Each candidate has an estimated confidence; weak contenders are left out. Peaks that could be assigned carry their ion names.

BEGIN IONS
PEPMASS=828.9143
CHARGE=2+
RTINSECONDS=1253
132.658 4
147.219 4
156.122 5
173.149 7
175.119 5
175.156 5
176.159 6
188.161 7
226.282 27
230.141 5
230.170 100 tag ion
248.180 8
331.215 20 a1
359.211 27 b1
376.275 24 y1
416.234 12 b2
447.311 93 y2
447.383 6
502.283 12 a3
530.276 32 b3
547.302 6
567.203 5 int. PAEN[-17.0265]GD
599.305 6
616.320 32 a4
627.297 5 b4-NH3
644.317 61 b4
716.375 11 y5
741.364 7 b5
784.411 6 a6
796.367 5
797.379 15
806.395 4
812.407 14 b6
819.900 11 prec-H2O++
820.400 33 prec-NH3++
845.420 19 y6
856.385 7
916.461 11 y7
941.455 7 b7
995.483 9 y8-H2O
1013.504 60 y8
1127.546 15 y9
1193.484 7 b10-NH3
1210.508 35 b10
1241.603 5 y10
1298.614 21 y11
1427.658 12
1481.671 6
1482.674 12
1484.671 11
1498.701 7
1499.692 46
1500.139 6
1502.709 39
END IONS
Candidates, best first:
* [+229.1629]-EGNNPAEN[-17.0265]GDAK[+229.1629]	70%
* something unlisted	30%

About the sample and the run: The sample comes from Homo sapiens. Recorded for this sample: strain: SaOS-2; material: osteosarcoma cells; tmt mix: MST4 overexpression and empty vector control, three replicates each. Enzymatic digestion was performed using trypsin. Recorded with HCD fragmentation (instrument: Orbitrap Fusion).